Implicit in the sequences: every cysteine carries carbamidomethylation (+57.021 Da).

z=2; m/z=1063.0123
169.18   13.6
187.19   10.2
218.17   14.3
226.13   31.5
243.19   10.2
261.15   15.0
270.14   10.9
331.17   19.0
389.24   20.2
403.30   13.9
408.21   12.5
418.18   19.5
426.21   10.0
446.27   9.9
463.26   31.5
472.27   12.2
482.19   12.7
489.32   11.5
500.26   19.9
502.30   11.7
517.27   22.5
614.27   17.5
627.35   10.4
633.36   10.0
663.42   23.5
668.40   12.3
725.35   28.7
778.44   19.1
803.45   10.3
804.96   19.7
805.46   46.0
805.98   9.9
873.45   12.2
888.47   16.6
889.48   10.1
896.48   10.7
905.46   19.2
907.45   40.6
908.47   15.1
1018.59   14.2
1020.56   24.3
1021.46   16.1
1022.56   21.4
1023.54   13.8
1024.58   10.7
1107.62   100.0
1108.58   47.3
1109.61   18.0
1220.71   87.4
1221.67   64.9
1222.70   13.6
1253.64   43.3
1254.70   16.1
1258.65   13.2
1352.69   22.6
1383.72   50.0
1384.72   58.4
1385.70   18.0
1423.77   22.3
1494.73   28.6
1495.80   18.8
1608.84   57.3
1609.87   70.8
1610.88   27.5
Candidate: VSTDNPQYLSLEDTVNMAK, 99%
PTMs: none
Formula: C90H145N23O34S
Calculated monoisotopic mass: 2124.0045 Da
Error: +2.6 ppm
Bond coverage: 13 of 18
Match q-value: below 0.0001
Source protein: Aldo/keto reductase (Nmar_0937, A9A2C2)
Protein positions: 221-239
Identified fragments:
169.18   13.6 b2-H2O
187.19   10.2 b2
218.17   14.3 y2
226.13   31.5 ?
243.19   10.2 ?
261.15   15.0 ?
270.14   10.9 b3-H2O
331.17   19.0 y3-H2O
389.24   20.2 ?
403.30   13.9 b4
408.21   12.5 ?
418.18   19.5 ?
426.21   10.0 ?
446.27   9.9 y4-NH3
463.26   31.5 y4
472.27   12.2 ?
482.19   12.7 ?
489.32   11.5 a5
500.26   19.9 b5-NH3
502.30   11.7 ?
517.27   22.5 b5
614.27   17.5 b6
627.35   10.4 ?
633.36   10.0 ?
663.42   23.5 y6
668.40   12.3 ?
725.35   28.7 b7-NH3
778.44   19.1 y7
803.45   10.3 ?
804.96   19.7 y14^2
805.46   46.0 ?
805.98   9.9 ?
873.45   12.2 ?
888.47   16.6 b8-NH3
889.48   10.1 ?
896.48   10.7 ?
905.46   19.2 b8
907.45   40.6 y8
908.47   15.1 y8 13C
1018.59   14.2 b9
1020.56   24.3 y9
1021.46   16.1 y9 13C
1022.56   21.4 ?
1023.54   13.8 ?
1024.58   10.7 ?
1107.62   100.0 y10
1108.58   47.3 y10 13C
1109.61   18.0 ?
1220.71   87.4 y11
1221.67   64.9 y11 13C
1222.70   13.6 ?
1253.64   43.3 ?
1254.70   16.1 ?
1258.65   13.2 ?
1352.69   22.6 ?
1383.72   50.0 y12
1384.72   58.4 ?
1385.70   18.0 ?
1423.77   22.3 ?
1494.73   28.6 y13-NH3
1495.80   18.8 y13-NH3 13C
1608.84   57.3 y14
1609.87   70.8 y14 13C
1610.88   27.5 ?

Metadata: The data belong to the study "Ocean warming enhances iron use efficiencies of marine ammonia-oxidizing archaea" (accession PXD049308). Derived from Nitrosopumilus maritimus SCM1. Sample conditions: strain: SCM1; material: whole cells; medium: trace metal clean medium with 1 mM ammonia. The peptides come from proteins digested with trypsin. Which instrument? Orbitrap Fusion. Fragment tolerance: 0.5 m/z.